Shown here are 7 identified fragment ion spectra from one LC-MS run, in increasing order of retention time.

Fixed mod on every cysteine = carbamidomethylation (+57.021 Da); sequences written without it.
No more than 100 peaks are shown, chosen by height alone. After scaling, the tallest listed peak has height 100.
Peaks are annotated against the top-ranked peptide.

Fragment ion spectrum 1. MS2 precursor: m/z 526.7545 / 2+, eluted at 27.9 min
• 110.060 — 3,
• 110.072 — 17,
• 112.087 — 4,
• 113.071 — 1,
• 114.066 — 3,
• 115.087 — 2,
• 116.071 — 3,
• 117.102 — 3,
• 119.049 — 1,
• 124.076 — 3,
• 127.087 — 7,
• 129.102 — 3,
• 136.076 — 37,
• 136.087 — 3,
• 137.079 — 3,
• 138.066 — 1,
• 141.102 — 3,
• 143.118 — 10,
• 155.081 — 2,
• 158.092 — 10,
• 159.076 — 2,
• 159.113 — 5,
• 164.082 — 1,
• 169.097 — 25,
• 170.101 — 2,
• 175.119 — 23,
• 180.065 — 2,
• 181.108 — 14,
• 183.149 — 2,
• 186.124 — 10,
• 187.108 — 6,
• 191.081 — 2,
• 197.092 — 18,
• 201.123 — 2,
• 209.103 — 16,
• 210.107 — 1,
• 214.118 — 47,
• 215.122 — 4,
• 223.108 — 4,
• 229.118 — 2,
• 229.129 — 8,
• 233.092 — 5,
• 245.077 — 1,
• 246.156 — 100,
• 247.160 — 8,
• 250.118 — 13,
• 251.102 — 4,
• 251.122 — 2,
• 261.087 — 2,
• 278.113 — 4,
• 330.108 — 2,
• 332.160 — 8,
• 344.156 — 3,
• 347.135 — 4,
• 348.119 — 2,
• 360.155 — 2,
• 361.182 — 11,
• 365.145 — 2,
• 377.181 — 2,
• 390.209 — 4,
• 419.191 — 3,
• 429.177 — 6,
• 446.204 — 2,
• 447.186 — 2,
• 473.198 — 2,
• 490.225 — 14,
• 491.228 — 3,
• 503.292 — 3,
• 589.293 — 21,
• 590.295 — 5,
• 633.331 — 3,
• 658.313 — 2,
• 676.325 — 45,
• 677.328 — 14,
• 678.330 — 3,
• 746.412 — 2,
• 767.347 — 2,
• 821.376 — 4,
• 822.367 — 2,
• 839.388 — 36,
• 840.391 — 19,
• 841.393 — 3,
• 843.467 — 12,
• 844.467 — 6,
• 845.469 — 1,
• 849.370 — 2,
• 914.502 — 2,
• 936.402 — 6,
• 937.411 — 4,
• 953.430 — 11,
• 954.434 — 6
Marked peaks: y1 = 175.119, y2 = 246.156, y3 = 361.182, y4 = 490.225, y5 = 589.293, y6 = 676.325, y7 = 839.388, y8 = 953.430, b2 = 214.118, b3 = 377.181, y1-NH3 = 158.092, y2-NH3 = 229.129, y3-NH3 = 344.156, y4-NH3 = 473.198, y6-H2O = 658.313, y7-H2O = 821.376, y7-NH3 = 822.367, y8-NH3 = 936.402, b2-NH3 = 197.092, b3-NH3 = 360.155, b4-H2O = 446.204, b4-NH3 = 447.186, a2 = 186.124, internal SV-CO = 159.113, internal SV-H2O = 169.097, internal SV = 187.108, internal VE-CO = 201.123, internal YS-CO = 223.108, internal VE = 229.118, internal YS-H2O = 233.092, internal ED = 245.077, internal NY-CO = 250.118, internal YS = 251.102, internal NY = 278.113, internal NYS-H2O = 347.135, internal NYS = 365.145, imm R-NH3 = 112.087, imm Y = 136.076, imm Y M+1 = 137.079, internal SV-H2O M+1 = 170.101, b2 M+1 = 215.122, y2 M+1 = 247.160, internal NY-CO M+1 = 251.122, y4 M+1 = 491.228, y5 M+1 = 590.295, y6 M+1 = 677.328, y6 M+2 = 678.330, y7 M+1 = 840.391, y7 M+2 = 841.393, y8-NH3 M+1 = 937.411, y8 M+1 = 954.434
What it could be:
1. VNYSVEDAR (firm, 99%)

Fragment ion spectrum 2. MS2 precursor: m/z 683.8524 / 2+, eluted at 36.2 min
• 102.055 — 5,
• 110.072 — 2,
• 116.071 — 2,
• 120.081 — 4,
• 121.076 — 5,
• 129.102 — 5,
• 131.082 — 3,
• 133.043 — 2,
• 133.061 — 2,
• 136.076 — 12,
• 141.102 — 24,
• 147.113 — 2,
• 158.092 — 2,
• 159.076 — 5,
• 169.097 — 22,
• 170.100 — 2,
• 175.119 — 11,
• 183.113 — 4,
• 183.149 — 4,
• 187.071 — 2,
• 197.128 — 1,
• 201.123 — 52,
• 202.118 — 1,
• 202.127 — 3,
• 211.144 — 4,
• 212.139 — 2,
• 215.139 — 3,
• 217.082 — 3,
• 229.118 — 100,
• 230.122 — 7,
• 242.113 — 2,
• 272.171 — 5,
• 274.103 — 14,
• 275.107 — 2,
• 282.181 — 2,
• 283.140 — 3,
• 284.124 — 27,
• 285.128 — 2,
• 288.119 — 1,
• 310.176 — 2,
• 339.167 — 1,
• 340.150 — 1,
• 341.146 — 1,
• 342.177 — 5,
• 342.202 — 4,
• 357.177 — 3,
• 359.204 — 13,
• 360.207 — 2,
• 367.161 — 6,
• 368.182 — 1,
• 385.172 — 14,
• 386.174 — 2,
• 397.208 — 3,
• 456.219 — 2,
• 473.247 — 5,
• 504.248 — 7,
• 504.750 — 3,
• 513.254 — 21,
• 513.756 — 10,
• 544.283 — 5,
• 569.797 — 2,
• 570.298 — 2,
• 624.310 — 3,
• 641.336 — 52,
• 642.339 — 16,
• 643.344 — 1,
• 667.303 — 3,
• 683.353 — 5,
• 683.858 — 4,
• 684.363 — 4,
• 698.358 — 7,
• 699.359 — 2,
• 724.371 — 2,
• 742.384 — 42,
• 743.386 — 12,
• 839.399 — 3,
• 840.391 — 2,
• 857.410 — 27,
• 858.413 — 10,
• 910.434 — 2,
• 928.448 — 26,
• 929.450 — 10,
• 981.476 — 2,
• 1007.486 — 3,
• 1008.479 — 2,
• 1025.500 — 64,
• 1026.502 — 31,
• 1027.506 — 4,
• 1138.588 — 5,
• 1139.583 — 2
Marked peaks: y1 = 175.119, y3 = 359.204, y4 = 473.247, y5 = 544.283, y6 = 641.336, y7 = 742.384, y8 = 857.410, y9 = 928.448, y10 = 1025.500, y10++ = 513.254, y11 = 1138.588, y11++ = 569.797, b2 = 229.118, b3 = 342.202, y1-NH3 = 158.092, y3-NH3 = 342.177, y4-NH3 = 456.219, y6-NH3 = 624.310, y7-H2O = 724.371, y8-H2O = 839.399, y8-NH3 = 840.391, y9-H2O = 910.434, y10-H2O = 1007.486, y10-H2O++ = 504.248, a2 = 201.123, internal PA-CO = 141.102, internal AD-CO = 159.076, internal PA = 169.097, internal LP-CO = 183.149, internal AD = 187.071, internal LP = 211.144, internal DT = 217.082, internal LPA = 282.181, internal PAN = 283.140, internal PAD = 284.124, internal ADT = 288.119, internal PADT = 385.172, internal LPAD = 397.208, imm E = 102.055, internal PA M+1 = 170.100, a2 M+1 = 202.127, b2 M+1 = 230.122, internal PAD M+1 = 285.128, y3 M+1 = 360.207, internal PADT M+1 = 386.174, y10-H2O++ M+1 = 504.750, y10++ M+1 = 513.756, y11++ M+1 = 570.298, y6 M+1 = 642.339, y6 M+2 = 643.344, y7 M+1 = 743.386, y8 M+1 = 858.413, y9 M+1 = 929.450, y10 M+1 = 1026.502, y10 M+2 = 1027.506, y11 M+1 = 1139.583
What it could be:
1. VELPADTPANPSR (firm, 99%)

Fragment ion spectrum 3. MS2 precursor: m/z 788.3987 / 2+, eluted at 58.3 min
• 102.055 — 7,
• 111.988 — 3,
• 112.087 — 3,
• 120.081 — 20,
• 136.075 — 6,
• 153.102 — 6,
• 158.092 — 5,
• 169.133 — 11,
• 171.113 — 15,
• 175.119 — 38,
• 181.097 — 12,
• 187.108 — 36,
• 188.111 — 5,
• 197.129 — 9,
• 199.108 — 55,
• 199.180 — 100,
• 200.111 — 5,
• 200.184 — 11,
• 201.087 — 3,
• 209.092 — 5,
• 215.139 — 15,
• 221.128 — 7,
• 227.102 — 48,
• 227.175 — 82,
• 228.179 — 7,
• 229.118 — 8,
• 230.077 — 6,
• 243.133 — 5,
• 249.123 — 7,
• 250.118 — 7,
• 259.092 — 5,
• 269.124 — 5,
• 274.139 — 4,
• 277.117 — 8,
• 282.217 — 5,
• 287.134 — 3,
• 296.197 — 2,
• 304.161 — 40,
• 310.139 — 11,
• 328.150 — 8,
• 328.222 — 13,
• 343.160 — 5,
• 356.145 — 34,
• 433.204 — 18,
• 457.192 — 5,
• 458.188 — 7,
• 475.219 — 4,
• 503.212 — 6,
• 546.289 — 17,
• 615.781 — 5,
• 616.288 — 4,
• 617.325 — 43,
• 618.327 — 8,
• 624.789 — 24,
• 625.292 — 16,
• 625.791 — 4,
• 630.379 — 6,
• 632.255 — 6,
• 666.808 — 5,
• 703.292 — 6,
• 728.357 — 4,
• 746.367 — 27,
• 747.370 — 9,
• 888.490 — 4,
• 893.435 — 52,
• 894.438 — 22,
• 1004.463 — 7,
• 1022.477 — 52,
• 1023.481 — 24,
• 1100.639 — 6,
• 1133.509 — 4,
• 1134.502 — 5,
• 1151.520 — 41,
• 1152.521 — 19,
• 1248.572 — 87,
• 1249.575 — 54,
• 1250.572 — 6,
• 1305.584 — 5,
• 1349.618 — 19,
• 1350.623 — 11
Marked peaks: y1 = 175.119, y2 = 304.161, y3 = 433.204, y4 = 546.289, y5 = 617.325, y6 = 746.367, y7 = 893.435, y8 = 1022.477, y9 = 1151.520, y10 = 1248.572, y10++ = 624.789, y11 = 1349.618, b2 = 227.175, b3 = 328.222, y1-NH3 = 158.092, y2-NH3 = 287.134, y6-H2O = 728.357, y8-H2O = 1004.463, y9-H2O = 1133.509, y9-NH3 = 1134.502, y10-H2O++ = 615.781, a2 = 199.180, internal TP-CO = 171.113, internal TP-H2O = 181.097, internal LT-H2O = 197.129, internal TP = 199.108, internal EA = 201.087, internal PE-H2O = 209.092, internal LT = 215.139, internal PE = 227.102, internal IE = 243.133, internal EF-CO = 249.123, internal EE = 259.092, internal EF = 277.117, internal TPE-H2O = 310.139, internal TPE = 328.150, internal PEE = 356.145, internal TPEE = 457.192, internal PEEF = 503.212, internal PEEFE = 632.255, internal PEEFEA = 703.292, imm E = 102.055, imm R-NH3 = 112.087, imm F = 120.081, internal TP M+1 = 200.111, a2 M+1 = 200.184, b2 M+1 = 228.179, y10-H2O++ M+1 = 616.288, y5 M+1 = 618.327, y10++ M+1 = 625.292, y10++ M+2 = 625.791, y6 M+1 = 747.370, y7 M+1 = 894.438, y8 M+1 = 1023.481, y9 M+1 = 1152.521, y10 M+1 = 1249.575, y10 M+2 = 1250.572, y11 M+1 = 1350.623
What it could be:
1. LLTPEEFEAIEER (firm, 99%)

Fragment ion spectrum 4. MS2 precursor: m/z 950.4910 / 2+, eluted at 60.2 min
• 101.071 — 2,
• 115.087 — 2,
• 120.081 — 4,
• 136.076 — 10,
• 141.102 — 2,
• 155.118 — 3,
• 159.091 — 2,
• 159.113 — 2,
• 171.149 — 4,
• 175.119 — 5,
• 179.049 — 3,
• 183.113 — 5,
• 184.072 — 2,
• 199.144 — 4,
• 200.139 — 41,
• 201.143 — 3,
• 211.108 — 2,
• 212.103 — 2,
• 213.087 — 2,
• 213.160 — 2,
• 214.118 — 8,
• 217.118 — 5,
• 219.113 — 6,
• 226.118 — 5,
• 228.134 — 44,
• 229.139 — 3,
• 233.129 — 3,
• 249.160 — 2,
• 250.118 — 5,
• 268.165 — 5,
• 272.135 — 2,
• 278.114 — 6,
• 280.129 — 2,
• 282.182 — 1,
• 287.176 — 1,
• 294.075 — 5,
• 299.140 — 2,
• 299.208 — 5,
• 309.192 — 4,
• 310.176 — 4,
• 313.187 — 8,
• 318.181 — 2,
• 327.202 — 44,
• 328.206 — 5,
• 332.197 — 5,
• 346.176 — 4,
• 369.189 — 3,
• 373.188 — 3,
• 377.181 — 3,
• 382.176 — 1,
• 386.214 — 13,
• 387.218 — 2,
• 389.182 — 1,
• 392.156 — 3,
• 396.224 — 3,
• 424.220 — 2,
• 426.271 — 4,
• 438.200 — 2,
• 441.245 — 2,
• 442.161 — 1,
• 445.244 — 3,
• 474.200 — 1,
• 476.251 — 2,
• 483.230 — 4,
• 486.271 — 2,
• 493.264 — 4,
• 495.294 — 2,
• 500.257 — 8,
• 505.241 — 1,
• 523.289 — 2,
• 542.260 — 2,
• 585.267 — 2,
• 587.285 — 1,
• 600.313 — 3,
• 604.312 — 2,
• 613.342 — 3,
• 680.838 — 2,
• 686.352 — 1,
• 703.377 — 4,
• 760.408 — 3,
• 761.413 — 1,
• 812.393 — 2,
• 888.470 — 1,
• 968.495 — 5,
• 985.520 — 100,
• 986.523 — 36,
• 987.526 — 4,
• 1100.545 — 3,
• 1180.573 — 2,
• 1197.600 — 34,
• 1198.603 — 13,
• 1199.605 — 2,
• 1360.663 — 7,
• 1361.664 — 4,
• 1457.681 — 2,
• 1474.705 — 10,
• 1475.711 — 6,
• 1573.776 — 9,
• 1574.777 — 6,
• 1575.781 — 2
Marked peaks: y1 = 175.119, y3 = 386.214, y4 = 500.257, y5 = 613.342, y6 = 760.408, y7 = 888.470, y8 = 985.520, y8++ = 493.264, y9 = 1100.545, y10 = 1197.600, y11 = 1360.663, y11++ = 680.838, y12 = 1474.705, y13 = 1573.776, b2 = 228.134, b3 = 327.202, b4 = 426.271, b6 = 703.377, y2-NH3 = 272.135, y3-NH3 = 369.189, y4-NH3 = 483.230, y8-NH3 = 968.495, y9-NH3++ = 542.260, y10-NH3 = 1180.573, y12-NH3 = 1457.681, b2-NH3 = 211.108, b3-H2O = 309.192, b3-NH3 = 310.176, b5-NH3 = 523.289, b6-NH3 = 686.352, a2 = 200.139, a3 = 299.208, internal VV-CO = 171.149, internal VV = 199.144, internal NP = 212.103, internal PD = 213.087, internal LV = 213.160, internal VN = 214.118, internal PQ = 226.118, internal NY-CO = 250.118, internal NY = 278.114, internal VVN = 313.187, internal PQF = 373.188, internal VNY = 377.181, internal PDPQ = 438.200, internal VVNY = 476.251, internal PQFL = 486.271, internal PDPQF = 585.267, internal PQFLN = 600.313, imm Q = 101.071, imm F = 120.081, imm Y = 136.076, a2 M+1 = 201.143, b2 M+1 = 229.139, b3 M+1 = 328.206, y3 M+1 = 387.218, y6 M+1 = 761.413, y8 M+1 = 986.523, y8 M+2 = 987.526, y10 M+1 = 1198.603, y10 M+2 = 1199.605, y11 M+1 = 1361.664, y12 M+1 = 1475.711, y13 M+1 = 1574.777, y13 M+2 = 1575.781
What it could be:
1. NLVVNYPDPQFLNPNR (firm, 99%)

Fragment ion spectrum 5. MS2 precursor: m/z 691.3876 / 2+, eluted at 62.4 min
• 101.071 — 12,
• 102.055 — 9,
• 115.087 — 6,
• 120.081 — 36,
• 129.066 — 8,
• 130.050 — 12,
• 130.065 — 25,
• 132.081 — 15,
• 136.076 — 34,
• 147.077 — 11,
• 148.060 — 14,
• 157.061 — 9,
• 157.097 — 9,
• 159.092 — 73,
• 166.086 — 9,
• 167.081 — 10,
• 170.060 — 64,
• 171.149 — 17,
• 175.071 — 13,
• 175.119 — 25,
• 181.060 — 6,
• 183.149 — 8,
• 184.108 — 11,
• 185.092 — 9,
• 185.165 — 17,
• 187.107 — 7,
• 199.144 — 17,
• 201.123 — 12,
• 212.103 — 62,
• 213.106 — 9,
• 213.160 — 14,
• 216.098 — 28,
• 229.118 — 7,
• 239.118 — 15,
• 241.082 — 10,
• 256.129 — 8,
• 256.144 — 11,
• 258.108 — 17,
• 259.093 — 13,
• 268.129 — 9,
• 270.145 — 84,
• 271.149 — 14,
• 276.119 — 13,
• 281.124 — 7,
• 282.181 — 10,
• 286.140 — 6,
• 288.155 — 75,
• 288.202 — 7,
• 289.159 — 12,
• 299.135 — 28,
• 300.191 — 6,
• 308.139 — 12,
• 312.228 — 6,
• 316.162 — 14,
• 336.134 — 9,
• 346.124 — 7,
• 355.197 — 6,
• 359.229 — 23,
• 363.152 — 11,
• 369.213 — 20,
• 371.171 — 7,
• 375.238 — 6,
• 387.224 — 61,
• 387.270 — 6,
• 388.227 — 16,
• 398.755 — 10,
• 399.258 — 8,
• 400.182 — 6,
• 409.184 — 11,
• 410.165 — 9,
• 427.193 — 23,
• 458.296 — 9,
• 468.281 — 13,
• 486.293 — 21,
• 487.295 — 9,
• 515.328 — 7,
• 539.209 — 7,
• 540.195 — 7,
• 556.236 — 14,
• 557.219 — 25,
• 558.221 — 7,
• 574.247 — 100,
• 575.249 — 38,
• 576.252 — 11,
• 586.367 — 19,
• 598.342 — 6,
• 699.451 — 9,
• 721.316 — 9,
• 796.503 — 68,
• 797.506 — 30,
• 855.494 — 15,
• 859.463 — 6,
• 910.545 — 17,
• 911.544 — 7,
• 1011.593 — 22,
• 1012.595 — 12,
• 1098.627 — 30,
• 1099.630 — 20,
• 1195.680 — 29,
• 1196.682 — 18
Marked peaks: y1 = 175.119, y2 = 288.202, y3 = 387.270, y4 = 515.328, y5 = 586.367, y6 = 699.451, y7 = 796.503, y7++ = 398.755, y8 = 910.545, y9 = 1011.593, y10 = 1098.627, y11 = 1195.680, y11++ = 598.342, b3 = 371.171, a2 = 256.144, internal PST-H2O = 268.129, internal PLA = 282.181, internal PST = 286.140, internal PSTN = 400.182, imm Q = 101.071, imm W = 159.092, y7++ M+1 = 399.258, y7 M+1 = 797.506, y8 M+1 = 911.544, y9 M+1 = 1012.595, y10 M+1 = 1099.630, y11 M+1 = 1196.682
What it could be:
1. WPSTNPLAQVLR (good, 90%)

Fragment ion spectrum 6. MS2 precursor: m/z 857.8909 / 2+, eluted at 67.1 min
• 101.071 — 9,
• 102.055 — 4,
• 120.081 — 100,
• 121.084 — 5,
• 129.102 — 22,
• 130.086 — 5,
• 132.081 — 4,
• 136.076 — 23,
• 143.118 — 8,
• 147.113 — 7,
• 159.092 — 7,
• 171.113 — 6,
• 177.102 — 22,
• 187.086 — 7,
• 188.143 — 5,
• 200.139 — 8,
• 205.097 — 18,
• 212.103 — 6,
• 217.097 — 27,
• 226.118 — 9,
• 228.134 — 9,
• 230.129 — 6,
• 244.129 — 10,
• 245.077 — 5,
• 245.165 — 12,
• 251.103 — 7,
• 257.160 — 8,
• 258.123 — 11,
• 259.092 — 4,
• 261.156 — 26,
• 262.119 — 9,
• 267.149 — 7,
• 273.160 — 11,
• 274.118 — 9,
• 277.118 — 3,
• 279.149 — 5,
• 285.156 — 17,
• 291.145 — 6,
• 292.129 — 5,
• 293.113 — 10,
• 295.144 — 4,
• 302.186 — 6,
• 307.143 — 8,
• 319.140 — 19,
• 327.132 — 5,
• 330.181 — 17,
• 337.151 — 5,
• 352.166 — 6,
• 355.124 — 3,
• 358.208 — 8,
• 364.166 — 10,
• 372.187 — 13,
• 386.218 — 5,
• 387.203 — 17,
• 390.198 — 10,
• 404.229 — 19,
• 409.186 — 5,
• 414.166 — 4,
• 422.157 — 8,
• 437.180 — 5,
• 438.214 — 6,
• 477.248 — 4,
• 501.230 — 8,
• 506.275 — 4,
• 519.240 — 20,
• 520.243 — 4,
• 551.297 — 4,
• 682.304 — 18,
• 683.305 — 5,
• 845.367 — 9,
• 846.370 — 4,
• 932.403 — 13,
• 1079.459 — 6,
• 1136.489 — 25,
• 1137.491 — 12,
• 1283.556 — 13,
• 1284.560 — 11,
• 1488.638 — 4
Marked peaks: y1 = 147.113, y2 = 261.156, y3 = 390.198, y4 = 519.240, y5 = 682.304, y6 = 845.367, y7 = 932.403, y8 = 1079.459, y9 = 1136.489, y10 = 1283.556, b3 = 228.134, b4 = 285.156, y1-H2O = 129.102, y1-NH3 = 130.086, y2-NH3 = 244.129, y3-H2O = 372.187, y4-H2O = 501.230, b4-H2O = 267.149, a3 = 200.139, a4 = 257.160, internal GI-CO = 143.118, internal GI = 171.113, internal GF-CO = 177.102, internal GF = 205.097, internal SY = 251.103, internal EE = 259.092, internal GFS-H2O = 274.118, internal GFS = 292.129, internal YE = 293.113, internal FF = 295.144, internal YY = 327.132, internal GFF = 352.166, internal GFFG = 409.186, internal SYY = 414.166, internal YEE = 422.157, imm E = 102.055, imm F = 120.081, imm Y = 136.076, imm F M+1 = 121.084, y4 M+1 = 520.243, y5 M+1 = 683.305, y6 M+1 = 846.370, y9 M+1 = 1137.491, y10 M+1 = 1284.560
What it could be:
1. GGIGFFGFSYYEENK (firm, 99%)

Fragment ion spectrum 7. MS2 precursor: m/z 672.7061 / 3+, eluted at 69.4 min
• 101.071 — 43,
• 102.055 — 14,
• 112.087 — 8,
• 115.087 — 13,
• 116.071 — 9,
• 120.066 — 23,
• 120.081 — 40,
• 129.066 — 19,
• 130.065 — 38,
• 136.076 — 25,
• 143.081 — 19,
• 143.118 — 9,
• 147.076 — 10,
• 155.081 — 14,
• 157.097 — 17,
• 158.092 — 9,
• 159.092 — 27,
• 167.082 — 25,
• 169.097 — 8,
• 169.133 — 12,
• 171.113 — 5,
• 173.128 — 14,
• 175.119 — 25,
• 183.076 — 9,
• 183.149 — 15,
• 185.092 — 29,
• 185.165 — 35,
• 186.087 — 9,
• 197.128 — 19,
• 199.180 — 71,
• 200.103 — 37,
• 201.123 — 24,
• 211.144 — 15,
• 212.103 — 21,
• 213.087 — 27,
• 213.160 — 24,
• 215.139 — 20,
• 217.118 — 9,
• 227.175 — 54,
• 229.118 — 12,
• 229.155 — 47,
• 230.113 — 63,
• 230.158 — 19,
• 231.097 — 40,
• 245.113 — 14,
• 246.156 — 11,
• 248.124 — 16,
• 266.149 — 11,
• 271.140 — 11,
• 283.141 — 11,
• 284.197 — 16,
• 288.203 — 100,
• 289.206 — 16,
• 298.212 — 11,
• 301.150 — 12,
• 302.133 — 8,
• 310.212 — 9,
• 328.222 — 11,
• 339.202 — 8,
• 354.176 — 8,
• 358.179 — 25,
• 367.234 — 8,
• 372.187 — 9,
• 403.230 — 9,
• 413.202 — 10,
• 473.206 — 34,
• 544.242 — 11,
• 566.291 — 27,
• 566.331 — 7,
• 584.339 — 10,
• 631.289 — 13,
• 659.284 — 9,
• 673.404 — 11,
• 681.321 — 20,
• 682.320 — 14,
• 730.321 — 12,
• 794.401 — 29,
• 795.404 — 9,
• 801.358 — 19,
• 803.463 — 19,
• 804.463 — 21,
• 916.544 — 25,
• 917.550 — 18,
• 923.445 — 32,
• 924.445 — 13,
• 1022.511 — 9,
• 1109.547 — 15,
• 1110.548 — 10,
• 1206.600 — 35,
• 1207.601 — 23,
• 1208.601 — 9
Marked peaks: y1 = 175.119, y2 = 288.203, y3 = 403.230, y4 = 566.291, y5 = 681.321, y6 = 794.401, y7 = 923.445, y8 = 1022.511, y9 = 1109.547, y10 = 1206.600, b2 = 213.160, b3 = 284.197, b6 = 584.339, y1-NH3 = 158.092, b6-H2O = 566.331, a2 = 185.165, internal AAQ = 271.140, internal AQT-H2O = 283.141, internal AQT = 301.150, internal TLL-H2O = 310.212, internal TLL = 328.222, internal AAQT = 372.187, internal PSVE = 413.202, imm Q = 101.071, imm E = 102.055, imm R-NH3 = 112.087, imm Y = 136.076, y2 M+1 = 289.206, y5 M+1 = 682.320, y6 M+1 = 795.404, y7 M+1 = 924.445, y9 M+1 = 1110.548, y10 M+1 = 1207.601, y10 M+2 = 1208.601
What it could be:
1. IVAAQTLLPSVELDYDLR (firm, 99%)

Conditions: Sample organism: Synechococcus elongatus PCC 7942 = FACHB-805. The study examines how thylakoid membranes and photosynthetic complexes are formed in the cyanobacterium Synechococcus elongatus PCC 7942. Thylakoid biogenesis was modulated by light: cultures were grown 14 days under growth light or high light, then the high-light culture was moved to low light for 5 days. Thylakoid membrane proteomes were compared across these stages by label-free quantification. Experimental condition: strain: PCC 7942; material: isolated thylakoid membranes; genotype: wild type; medium: BG11; treatment: growth light (40 µmol photons m-2 s-1); time: 14 days. The digestion used trypsin. Instrument used: Q Exactive.